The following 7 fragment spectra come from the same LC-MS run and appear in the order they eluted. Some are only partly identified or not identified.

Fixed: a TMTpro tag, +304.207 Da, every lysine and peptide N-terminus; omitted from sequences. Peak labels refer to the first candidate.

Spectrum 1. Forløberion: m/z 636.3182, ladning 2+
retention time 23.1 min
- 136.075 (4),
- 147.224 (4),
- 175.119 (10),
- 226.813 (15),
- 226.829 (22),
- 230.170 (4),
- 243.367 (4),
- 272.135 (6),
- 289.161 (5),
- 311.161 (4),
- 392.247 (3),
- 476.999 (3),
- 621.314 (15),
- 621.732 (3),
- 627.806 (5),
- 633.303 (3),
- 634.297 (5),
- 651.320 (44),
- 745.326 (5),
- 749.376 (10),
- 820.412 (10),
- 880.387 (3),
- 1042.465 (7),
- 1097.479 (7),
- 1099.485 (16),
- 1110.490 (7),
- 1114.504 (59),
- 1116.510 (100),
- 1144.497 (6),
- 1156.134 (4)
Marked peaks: y1 +R 175.119 | y2 +N 289.161 | y5 +QAY 651.320 | y7 +ND 880.387 | b1 +S 392.247 | b3 +ND 621.314 | b4 +Q 749.376 | b5 +A 820.412 | y2-17 272.135 | y5-17 634.297 | precursor-17(2+) 627.806 | immonium Y 136.075
Candidates:
1. SNDQAYNR, 99%
Cleavages seen: 6 of 7; Order not shown by the fragments: N2-D3

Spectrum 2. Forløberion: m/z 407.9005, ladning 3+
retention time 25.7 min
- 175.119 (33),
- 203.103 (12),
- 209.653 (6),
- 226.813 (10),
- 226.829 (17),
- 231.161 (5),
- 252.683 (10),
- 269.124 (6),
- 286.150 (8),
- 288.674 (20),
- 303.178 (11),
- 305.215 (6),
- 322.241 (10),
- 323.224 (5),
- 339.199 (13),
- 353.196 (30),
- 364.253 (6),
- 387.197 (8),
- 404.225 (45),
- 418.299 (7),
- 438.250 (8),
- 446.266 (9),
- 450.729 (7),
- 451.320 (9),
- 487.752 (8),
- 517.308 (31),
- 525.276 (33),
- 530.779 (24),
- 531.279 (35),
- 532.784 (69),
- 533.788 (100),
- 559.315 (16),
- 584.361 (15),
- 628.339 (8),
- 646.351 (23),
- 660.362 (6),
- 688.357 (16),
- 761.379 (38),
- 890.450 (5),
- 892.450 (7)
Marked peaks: y1 +R 175.119 | y2 +Q 303.178 | y3 +T 404.225 | y4 +I 517.308 | y5 +E 646.351 | y6 +D 761.379 | b1(2+) +R 231.161 | b2(2+) +D 288.674 | b3(2+) +E 353.196 | y2-17 286.150 | y3-17 387.197 | y5-18 628.339 | b2-17 559.315 | b3-17 688.357 | whole tag 305.215
Candidates:
1. RDEITQR, 99%
Cleavages seen: 6 of 6; Order not shown by the fragments: none

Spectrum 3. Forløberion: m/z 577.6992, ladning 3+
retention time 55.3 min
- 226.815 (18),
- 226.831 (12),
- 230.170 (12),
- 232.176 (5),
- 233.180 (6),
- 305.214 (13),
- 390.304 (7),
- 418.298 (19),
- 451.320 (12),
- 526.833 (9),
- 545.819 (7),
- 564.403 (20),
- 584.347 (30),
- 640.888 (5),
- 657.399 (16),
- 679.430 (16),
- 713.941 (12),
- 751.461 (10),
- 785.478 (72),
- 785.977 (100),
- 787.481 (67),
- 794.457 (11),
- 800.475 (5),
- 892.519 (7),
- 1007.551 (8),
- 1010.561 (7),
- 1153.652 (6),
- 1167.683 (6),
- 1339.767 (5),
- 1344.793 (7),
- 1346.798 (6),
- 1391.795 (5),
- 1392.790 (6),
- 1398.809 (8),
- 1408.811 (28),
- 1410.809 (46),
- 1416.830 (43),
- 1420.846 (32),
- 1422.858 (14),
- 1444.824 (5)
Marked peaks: y1 +K 451.320 | y2 +L 564.403 | y3 +D 679.430 | y4 +D 794.457 | y6(2+) +SK 657.399 | b1 +I 418.298 | b4(2+) +SKD 526.833 | b5 +D 1167.683 | b5(2+) 584.347 | b6(2+) +L 640.888 | a1 390.304 | whole tag 305.214
Candidates:
1. ISKDDLK, 50%
2. LSKDDLK, 50%

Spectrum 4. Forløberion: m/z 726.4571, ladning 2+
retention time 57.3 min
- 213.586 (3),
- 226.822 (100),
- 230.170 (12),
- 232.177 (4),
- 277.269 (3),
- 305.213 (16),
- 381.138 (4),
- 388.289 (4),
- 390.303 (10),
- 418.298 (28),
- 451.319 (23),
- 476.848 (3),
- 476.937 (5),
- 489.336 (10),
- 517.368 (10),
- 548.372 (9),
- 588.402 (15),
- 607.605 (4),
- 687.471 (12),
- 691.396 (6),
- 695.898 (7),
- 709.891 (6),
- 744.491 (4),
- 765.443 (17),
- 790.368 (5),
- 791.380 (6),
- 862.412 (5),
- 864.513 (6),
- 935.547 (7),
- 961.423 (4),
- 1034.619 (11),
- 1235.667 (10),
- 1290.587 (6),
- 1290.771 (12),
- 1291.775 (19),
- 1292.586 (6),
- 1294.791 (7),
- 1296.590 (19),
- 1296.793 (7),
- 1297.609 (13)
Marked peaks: y1 +K 451.319 | y4 +GQE 765.443 | y5 +V 864.513 | y6 +A 935.547 | y7 +V 1034.619 | b1 +I 418.298 | b2 +V 517.368 | b3 +A 588.402 | b4 +V 687.471 | b5 +G 744.491 | y3-17 691.396 | a1 390.303 | whole tag 305.213
Candidates:
1. IVAVGQEK, 99%
Cleavages seen: 6 of 7; Order not shown by the fragments: Q6-E7

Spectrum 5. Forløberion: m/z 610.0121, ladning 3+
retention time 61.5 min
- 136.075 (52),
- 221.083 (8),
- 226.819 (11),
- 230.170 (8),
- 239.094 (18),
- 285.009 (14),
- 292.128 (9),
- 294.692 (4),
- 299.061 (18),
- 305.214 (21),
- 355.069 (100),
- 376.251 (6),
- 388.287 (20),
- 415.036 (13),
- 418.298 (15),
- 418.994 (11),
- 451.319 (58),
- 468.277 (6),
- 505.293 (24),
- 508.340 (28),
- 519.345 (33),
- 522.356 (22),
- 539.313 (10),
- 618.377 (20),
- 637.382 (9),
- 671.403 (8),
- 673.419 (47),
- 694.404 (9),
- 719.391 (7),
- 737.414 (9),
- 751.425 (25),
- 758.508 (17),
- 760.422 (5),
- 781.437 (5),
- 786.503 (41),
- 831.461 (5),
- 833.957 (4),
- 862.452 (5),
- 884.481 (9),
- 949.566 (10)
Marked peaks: y1 +K 451.319 | y2(2+) +H 294.692 | y4 +DG 760.422 | y5 +A 831.461 | b1 +Y 468.277 | b2 +A 539.313 | b4 +PT 737.414 | b5 +F 884.481 | immonium Y 136.075 | whole tag 305.214
Candidates:
1. YAPTFIADGHK, 99%
Cleavages seen: 8 of 10; Order not shown by the fragments: P3-T4, D8-G9

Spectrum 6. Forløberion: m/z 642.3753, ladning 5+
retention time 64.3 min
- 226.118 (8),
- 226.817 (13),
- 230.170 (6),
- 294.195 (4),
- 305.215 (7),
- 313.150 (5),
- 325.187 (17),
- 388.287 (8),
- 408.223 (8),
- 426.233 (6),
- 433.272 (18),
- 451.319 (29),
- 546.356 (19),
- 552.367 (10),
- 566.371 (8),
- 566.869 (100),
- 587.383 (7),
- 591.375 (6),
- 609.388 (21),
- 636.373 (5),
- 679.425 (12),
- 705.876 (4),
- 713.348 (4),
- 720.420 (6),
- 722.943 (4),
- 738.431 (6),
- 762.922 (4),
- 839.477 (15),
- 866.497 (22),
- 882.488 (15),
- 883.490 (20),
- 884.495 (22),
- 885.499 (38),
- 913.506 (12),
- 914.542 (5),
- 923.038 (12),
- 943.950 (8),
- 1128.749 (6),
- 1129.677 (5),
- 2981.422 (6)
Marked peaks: y1 +K 451.319 | y2 +T 552.367 | y3 +G 609.388 | y4 +E 738.431 | y5 +T 839.477 | y14(2+) 882.488 | b1 +Q 433.272 | b2 +L 546.356 | b5(2+) +PGK 566.869 | b7(2+) +PQ 679.425 | b8(2+) +S 722.943 | b11(2+) +SEA 866.497 | b12(2+) +I 923.038 | y3-18 591.375 | y4-18 720.420 | int PQ 226.118 | int PQS 313.150 | int PVQ 325.187 | int PVQT 426.233 | int PGK 587.383 | whole tag 305.215
Candidates:
1. QLPGKPQSSEAIPVQTVTEGTK, 99%
Cleavages seen: 12 of 21; Order not shown by the fragments: P3-K5, P6-Q7, S9-A11, P13-V17

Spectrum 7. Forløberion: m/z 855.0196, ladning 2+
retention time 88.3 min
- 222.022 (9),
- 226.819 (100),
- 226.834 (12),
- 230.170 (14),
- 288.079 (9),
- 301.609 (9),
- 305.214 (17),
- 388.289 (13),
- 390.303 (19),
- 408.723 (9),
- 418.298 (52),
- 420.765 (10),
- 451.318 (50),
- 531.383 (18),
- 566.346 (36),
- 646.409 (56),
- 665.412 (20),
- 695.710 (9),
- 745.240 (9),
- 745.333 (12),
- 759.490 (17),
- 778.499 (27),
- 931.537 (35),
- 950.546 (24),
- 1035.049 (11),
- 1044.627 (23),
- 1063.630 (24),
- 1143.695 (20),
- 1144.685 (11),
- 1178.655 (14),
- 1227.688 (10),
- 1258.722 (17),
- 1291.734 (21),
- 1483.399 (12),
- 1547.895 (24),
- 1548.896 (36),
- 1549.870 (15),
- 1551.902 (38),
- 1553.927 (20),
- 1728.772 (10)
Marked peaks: y1 +K 451.318 | y2 +D 566.346 | y3 +V 665.412 | y4 +L 778.499 | y6 +GD 950.546 | y7 +L 1063.630 | y8 +D 1178.655 | y9 +L 1291.734 | b1 +I 418.298 | b2 +L 531.383 | b3 +D 646.409 | b4 +L 759.490 | b6 +GD 931.537 | b7 +L 1044.627 | b8 +V 1143.695 | b9 +D 1258.722 | a1 390.303 | whole tag 305.214
Candidates:
1. ILDLGDLVDK, 50%
2. ILDIGDLVDK, 50%

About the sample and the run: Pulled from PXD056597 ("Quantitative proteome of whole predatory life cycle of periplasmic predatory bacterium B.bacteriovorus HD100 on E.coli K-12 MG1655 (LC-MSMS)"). The biological material was derived from Bdellovibrio bacteriovorus HD100. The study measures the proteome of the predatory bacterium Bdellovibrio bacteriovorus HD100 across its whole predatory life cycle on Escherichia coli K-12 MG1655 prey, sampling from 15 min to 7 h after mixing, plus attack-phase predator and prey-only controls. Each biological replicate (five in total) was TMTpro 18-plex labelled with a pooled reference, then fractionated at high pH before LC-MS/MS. Conditions of this sample: strain: HD100 and K-12 MG1655; material: cell pellet; genotype: wild type; medium: Ca/HEPES buffer. The proteins were cleaved with trypsin. Mass spectrometer: Orbitrap Fusion Lumos.